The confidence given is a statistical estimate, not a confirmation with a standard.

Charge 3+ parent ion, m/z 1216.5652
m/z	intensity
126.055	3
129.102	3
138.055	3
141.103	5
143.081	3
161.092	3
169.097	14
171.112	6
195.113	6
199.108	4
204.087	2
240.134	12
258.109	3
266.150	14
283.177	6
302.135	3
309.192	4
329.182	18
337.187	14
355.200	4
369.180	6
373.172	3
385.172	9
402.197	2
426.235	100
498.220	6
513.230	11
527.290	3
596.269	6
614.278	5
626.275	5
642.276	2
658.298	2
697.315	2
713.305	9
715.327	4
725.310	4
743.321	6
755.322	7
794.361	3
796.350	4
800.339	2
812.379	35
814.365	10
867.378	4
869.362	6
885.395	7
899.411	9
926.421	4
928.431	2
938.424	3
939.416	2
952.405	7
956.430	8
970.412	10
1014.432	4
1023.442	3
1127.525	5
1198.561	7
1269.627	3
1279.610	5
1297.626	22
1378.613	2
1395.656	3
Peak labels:
143.08,y2-H2O
161.09,y2
171.11,b2
240.13,AAP internal
266.15,PPA internal
283.18,PGK internal
302.14,TEA internal
329.18,y4
337.19,PPAA internal
355.20,VPTG internal
369.18,PAAE internal
373.17,KED internal
385.17,PTGE internal
426.24,y5
498.22,PAAEE internal
513.23,PTGEQ internal
527.29,y6
614.28,PTGEQT internal
626.28,PAAEEQ internal
642.28,PGKEDD internal
1127.53,b11
1198.56,b12
1269.63,a13
1279.61,b13-H2O
1297.63,b13
1378.61,y14-NH3
1395.66,y14
Top candidate: VAIDSPGKEDDAVPTGEQTEAAAPAAEEQENTPPAAA - 90%
PTMs: none | Molecular formula: C152H239N41O63 | Calculated monoisotopic mass: 3646.6758 Da | Precursor mass error: -0.6 ppm | Matched intensity: 57% | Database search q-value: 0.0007 | Order taken from the database: V1-A2, I3-D11, P14-A23, P24-N31, P34-A35

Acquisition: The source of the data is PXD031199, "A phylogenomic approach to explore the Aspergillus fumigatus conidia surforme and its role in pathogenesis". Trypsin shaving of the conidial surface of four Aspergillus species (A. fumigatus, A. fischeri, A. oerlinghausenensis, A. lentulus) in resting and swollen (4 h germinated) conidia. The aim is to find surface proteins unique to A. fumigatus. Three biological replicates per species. Sample details: material: conidial surface peptides (trypsin shaving); medium: potato dextrose agar. enzyme=trypsin. The data come from Q Exactive HF.